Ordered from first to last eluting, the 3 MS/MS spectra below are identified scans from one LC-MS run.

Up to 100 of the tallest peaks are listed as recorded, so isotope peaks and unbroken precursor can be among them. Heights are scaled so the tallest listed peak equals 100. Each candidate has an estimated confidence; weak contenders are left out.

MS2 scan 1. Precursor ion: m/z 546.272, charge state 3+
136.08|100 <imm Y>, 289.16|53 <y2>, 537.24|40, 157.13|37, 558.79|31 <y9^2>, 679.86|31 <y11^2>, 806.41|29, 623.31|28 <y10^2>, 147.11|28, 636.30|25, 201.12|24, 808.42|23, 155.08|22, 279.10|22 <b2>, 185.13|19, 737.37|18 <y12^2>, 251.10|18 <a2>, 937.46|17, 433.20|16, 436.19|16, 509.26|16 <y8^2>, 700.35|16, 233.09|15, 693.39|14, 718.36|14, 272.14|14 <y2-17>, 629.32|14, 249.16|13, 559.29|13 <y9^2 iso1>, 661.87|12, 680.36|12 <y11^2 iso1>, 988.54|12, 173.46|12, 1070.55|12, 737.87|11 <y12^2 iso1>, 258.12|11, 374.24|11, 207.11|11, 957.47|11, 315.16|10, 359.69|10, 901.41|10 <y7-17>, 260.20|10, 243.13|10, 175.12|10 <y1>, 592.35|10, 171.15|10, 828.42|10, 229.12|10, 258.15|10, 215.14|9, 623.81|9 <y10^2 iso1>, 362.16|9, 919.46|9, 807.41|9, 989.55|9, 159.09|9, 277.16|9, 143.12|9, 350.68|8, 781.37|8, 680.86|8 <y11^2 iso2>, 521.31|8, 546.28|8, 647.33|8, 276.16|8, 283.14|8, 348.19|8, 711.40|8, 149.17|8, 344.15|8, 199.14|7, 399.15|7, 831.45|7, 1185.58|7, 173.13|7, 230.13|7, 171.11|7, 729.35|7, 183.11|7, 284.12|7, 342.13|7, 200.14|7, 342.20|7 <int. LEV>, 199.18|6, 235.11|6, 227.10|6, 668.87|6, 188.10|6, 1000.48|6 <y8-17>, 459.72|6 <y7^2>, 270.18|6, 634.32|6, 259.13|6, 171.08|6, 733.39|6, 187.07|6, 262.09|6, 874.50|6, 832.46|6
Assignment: YDLEVVTQERDNR, 99%
Bond coverage: 8 of 12 | From protein: Uncharacterized protein (HMPREF0397_0616, D5RBN1)
Apparently also in the isolation window: SHHALTAIGLVTC(cam)EK, 3+, precursor 546.29. Ions: y1 147.11, y2 276.16, b3 362.16, b4 433.20, y3 436.19, y4 537.24, b5 546.28, y5 636.30, b6 647.33, b7 718.36, y7 806.41, b8 831.45

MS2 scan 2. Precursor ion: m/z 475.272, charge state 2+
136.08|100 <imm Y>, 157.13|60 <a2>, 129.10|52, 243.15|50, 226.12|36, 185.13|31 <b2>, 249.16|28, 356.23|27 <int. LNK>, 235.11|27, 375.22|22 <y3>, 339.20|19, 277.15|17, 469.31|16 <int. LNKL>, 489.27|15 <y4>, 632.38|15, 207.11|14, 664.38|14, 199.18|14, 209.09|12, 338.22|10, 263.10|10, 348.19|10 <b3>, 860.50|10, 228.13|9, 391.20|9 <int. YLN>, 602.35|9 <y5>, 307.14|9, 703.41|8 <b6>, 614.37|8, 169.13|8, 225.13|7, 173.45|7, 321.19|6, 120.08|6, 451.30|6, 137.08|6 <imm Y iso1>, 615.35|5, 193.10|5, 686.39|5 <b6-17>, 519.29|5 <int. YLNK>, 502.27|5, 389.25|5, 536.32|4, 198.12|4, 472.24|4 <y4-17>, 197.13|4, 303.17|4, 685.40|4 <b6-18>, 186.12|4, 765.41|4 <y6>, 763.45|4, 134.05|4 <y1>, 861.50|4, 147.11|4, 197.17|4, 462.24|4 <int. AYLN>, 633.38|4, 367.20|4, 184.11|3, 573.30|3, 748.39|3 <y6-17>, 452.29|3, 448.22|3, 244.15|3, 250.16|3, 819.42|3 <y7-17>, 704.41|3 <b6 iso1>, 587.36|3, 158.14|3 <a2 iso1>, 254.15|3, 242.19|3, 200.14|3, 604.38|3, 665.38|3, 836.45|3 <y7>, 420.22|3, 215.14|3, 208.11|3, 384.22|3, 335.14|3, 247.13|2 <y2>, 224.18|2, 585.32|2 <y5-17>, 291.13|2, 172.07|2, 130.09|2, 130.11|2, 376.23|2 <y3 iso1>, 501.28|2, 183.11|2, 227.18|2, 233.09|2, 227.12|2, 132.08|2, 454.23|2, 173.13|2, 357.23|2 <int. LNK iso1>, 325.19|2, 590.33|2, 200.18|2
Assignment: IAYLNKLD, 99%
Bond coverage: 7 of 7 | From protein: Glycine--tRNA ligase beta subunit (glyS, Q8RH44)
Apparently also in the isolation window: IIGGGYPVGAFGGKK, 3+, precursor 474.27. Ions: y1 147.11, b2 227.18, y4 389.25, y5 536.32, y7 664.38, y8 763.45, y9 860.50

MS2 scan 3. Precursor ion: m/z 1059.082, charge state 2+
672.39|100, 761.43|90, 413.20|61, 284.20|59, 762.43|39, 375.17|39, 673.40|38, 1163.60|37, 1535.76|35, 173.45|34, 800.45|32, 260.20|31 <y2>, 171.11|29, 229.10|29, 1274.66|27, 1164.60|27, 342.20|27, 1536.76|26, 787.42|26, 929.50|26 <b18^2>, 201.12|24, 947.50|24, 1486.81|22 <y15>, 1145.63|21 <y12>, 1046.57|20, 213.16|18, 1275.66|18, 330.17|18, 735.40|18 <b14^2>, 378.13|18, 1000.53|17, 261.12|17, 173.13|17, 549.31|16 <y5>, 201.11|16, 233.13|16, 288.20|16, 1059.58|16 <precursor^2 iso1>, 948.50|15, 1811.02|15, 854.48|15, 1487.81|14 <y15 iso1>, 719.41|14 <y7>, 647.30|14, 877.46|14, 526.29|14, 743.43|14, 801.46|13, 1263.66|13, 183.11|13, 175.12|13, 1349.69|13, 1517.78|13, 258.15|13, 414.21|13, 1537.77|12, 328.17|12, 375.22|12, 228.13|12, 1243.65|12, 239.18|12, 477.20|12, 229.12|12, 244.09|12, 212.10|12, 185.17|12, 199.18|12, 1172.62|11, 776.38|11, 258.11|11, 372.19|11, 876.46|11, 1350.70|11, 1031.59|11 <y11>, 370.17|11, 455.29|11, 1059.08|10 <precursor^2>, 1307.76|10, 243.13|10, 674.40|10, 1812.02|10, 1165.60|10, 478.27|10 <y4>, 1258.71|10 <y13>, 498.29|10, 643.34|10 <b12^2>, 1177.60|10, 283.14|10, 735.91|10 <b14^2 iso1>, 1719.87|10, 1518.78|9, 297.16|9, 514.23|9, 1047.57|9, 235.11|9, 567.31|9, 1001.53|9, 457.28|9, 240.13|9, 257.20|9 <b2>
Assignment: KKPYNPMINAGAIAVASMIK, 90%
Bond coverage: 11 of 19 | From protein: Glutaminase (glsA, Q8RDV3)

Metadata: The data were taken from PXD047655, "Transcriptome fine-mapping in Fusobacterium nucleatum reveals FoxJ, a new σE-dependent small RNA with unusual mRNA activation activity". In terms of species, the sample is from Fusobacterium nucleatum subsp. nucleatum ATCC 23726. Recorded for this sample: strain: ATCC 23726; material: cells; genome: NZ_CP028109.1. Digestion enzyme: trypsin. The instrument was Orbitrap Fusion, and the fragmentation method was HCD.